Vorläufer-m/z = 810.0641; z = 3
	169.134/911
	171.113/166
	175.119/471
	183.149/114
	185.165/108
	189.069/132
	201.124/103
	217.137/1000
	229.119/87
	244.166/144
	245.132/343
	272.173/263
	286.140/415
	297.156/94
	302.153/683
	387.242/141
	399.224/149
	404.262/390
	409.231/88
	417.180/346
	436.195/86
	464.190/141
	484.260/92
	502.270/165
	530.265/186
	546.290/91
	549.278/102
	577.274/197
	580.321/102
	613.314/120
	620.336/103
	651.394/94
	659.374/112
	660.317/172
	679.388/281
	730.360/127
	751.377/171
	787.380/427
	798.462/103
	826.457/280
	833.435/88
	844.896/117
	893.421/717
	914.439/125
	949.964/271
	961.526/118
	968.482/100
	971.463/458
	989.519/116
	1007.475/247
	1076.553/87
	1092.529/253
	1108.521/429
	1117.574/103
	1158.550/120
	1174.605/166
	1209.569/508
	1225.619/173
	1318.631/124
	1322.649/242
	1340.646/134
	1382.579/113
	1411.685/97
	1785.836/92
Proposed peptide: IMGLDLPDGGHLTHGYMTDTKR (prob. 0.99)
Modified residues: none
Elemental formula: C104H166N30O33S2
Calculated monoisotopic mass: 2427.1675 Da
Mass error: +1.2 ppm
Intensity explained: 65%
Bond coverage: 17 of 21
Measured neutral mass: 2427.170 Da
Residues the ladder does not order: I1-M2, T18-D19, T20-K21
Labelled peaks: 171.113 [int(GL)], 175.119 [y1], 189.069 [int(MG)], 201.124 [int(LD-CO)], 217.137 [a2], 229.119 [int(LD)], 245.132 [b2], 286.140 [int(GLD)], 302.153 [b3], 399.224 [int(GLDL)], 404.262 [y3], 417.180 [int(MGLD)], 464.190 [int(PDGGH)], 502.270 [a5], 530.265 [b5], 577.274 [int(PDGGHL)], 620.336 [y5], 730.360 [y12^2+], 751.377 [y6], 787.380 [y14^2+], 844.896 [y15^2+], 893.421 [y16^2+], 914.439 [y7], 949.964 [y17^2+], 971.463 [y8], 1007.475 [y18^2+], 1092.529 [y20^2+], 1108.521 [y9], 1209.569 [y10], 1322.649 [y11], 1785.836 [y16]

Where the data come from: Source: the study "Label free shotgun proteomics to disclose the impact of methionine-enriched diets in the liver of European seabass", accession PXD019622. The sample is from Dicentrarchus labrax. Liver protein extracted in urea/thiourea/CHAPS, 2-D cleanup, SP3 preparation, Trypsin/LysC digestion; nanoLC on 50 cm C18 EASY-Spray column coupled to Q Exactive, positive DDA top-10 HCD; TOP3 precursor-intensity label-free quantification. Sample conditions: material: liver; time: 85 days of feeding. Proteolysis was carried out with trypsin. Spectrometer: Q Exactive.